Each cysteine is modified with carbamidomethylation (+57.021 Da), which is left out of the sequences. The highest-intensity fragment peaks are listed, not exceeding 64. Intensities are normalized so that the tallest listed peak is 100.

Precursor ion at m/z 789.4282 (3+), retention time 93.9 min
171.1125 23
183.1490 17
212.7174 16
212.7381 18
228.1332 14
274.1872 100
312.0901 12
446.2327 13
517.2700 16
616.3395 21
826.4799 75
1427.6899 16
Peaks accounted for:
m/z 274.1872: y2
m/z 446.2327: y4
m/z 517.2700: y5
m/z 616.3395: y6
m/z 826.4799: y8
m/z 171.1125: b2
m/z 228.1332: b3
m/z 1427.6899: b15
Peptide matches:
* VAGTELGGVRIDSGDLPIVAGDVR, 90%
Modifications: none; Theoretical neutral mass: 2365.2601 Da; Precursor mass error: +1.1 ppm; Cleavages seen: 8 of 23; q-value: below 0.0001; Neutral mass: 2365.263 Da

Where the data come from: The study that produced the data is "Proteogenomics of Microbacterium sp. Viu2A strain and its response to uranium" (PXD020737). The sample is from Microbacterium sp. Experimental condition: strain: Viu2A. For digestion, trypsin was used. Which instrument? Q Exactive HF.